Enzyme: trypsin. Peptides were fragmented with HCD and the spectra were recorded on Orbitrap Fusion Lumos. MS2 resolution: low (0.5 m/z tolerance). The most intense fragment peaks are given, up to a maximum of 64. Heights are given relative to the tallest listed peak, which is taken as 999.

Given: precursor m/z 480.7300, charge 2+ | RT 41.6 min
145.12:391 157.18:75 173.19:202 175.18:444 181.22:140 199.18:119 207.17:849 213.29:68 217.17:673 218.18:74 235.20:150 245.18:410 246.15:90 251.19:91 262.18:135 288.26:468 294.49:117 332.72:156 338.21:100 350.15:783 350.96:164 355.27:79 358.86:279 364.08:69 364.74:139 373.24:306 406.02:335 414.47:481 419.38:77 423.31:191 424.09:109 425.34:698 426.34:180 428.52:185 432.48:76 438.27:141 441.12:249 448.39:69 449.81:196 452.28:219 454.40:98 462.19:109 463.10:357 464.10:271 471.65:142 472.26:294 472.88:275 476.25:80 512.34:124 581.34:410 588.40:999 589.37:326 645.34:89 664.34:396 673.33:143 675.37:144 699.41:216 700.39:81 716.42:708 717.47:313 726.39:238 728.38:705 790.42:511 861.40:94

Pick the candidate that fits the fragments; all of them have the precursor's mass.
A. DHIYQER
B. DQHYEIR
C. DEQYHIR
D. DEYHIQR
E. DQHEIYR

The answer is C, DEQYHIR.

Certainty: 99%
Interpreted peaks: 157.18 [y1-H2O]; 175.18 [y1]; 217.17 [a2]; 245.18 [b2]; 288.26 [y2]; 355.27 [b3-H2O]; 358.86 [y5(2+)]; 373.24 [b3]; 423.31 [y6(2+)]; 425.34 [y3]; 426.34 [y3+i]; 471.65 [prec-H2O(2+)]; 588.40 [y4]; 589.37 [y4+i]; 645.34 [a5]; 673.33 [b5]; 699.41 [y5-NH3]; 700.39 [y5-NH3+i]; 716.42 [y5]; 717.47 [y5+i]